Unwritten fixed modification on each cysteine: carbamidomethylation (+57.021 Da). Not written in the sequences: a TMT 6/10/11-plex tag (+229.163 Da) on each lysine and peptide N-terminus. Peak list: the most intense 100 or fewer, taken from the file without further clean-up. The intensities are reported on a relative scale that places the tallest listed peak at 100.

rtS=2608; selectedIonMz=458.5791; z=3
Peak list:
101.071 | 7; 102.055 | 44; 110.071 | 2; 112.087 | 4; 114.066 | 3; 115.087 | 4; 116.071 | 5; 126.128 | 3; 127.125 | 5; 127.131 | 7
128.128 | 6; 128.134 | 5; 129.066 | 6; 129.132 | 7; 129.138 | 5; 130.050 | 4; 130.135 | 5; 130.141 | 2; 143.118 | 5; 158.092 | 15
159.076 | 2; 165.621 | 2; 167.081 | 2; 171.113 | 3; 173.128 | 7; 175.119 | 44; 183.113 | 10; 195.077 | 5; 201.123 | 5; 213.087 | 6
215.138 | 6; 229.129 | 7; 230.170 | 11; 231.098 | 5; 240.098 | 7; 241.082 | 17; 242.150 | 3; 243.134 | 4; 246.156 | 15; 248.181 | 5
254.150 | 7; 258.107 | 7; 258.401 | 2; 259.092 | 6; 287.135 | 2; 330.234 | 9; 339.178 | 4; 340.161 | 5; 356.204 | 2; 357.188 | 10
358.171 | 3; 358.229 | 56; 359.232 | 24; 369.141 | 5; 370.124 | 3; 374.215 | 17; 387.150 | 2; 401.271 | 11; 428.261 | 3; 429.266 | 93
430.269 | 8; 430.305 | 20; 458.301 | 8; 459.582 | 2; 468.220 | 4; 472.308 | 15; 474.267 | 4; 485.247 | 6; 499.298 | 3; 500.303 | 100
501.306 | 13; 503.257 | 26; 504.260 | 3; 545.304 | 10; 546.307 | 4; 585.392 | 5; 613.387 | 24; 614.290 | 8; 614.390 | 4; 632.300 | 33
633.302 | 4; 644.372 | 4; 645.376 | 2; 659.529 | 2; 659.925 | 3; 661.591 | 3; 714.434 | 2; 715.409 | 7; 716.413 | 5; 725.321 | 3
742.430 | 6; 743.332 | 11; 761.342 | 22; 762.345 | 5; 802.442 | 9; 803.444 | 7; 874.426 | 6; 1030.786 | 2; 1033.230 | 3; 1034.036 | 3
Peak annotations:
175.119 y1
246.156 y2
374.215 y3
503.257 y4
632.300 y5
761.342 y6
874.426 y7
358.229 b1
429.266 b2
500.303 b3
613.387 b4
742.430 b5
158.092 y1-NH3
229.129 y2-NH3
356.204 y3-H2O
357.188 y3-NH3
485.247 y4-H2O
614.290 y5-H2O
743.332 y6-H2O
330.234 a1
401.271 a2
472.308 a3
585.392 a4
714.434 a5
215.138 internal LE-CO
231.098 internal EE-CO
240.098 internal EQ-H2O
241.082 internal EE-H2O
243.134 internal LE
258.107 internal EQ
259.092 internal EE
369.141 internal EEQ-H2O
387.150 internal EEQ
101.071 immonium Q
102.055 immonium E
112.087 immonium R-NH3
230.170 cleaved tag
126.128 reporter
127.125 reporter
127.131 reporter
128.128 reporter
128.134 reporter
129.132 reporter
129.138 reporter
130.135 reporter
130.141 reporter
359.232 b1 iso1
430.269 b2 iso1
501.306 b3 iso1
504.260 y4 iso1
614.390 b4 iso1
633.302 y5 iso1
762.345 y6 iso1
Hits:
1. QAALEEEQAR - 0.99
Molecular formula: C54[13C]4H97N16[15N]O21
Theoretical neutral mass: 1372.7149 Da
Mass error: +0.4 ppm
Protein: Phosphatidylinositol-binding clathrin assembly protein (Picalm, Q7M6Y3)
Position in protein: 325-334
Neutral mass: 1372.715 Da
Residues the ladder does not order: none

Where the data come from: Species: Mus musculus. Recorded for this sample: material: primary lung fibroblasts; tmt channels: control, hypoosmotic, hyperosmotic, low temperature, high temperature (duplicates) mixed in one run. The protease here was trypsin. MS instrument: Q Exactive | fragmentation: HCD.